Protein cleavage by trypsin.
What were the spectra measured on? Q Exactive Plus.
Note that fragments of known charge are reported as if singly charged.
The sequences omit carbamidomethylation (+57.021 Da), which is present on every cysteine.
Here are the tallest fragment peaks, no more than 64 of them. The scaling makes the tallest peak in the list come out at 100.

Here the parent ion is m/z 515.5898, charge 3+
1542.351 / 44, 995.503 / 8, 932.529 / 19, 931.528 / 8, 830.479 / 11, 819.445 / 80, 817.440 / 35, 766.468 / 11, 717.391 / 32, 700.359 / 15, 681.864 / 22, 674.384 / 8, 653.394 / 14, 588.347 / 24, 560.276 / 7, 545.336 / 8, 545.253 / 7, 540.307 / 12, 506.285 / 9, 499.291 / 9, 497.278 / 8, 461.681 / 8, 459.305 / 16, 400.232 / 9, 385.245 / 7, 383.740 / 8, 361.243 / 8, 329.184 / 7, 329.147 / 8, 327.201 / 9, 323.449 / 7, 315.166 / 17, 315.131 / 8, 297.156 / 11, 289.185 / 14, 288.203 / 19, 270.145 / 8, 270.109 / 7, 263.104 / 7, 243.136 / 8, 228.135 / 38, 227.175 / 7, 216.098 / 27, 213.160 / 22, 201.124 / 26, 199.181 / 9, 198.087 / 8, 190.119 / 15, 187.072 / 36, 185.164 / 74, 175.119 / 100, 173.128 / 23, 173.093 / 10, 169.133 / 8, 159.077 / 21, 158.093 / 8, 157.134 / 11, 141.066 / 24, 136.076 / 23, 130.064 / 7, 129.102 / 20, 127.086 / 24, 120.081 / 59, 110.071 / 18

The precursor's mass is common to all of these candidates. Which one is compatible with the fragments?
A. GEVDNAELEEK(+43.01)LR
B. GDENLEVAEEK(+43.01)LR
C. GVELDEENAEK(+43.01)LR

Pick A, GEVDNAELEEK(+43.01)LR. How many b and y ions does each candidate match? 7 for A, 5 for B and 4 for C.

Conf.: strong, 90%
What each peak is: 158.093: y1-NH3, 159.077: a2, 175.119: y1, 187.072: b2, 288.203: y2, 315.131: internal NAE, 329.147: internal VDN, 459.305: y3, 588.347: y4, 700.359: y5-NH3, 717.391: y5, 830.479: y6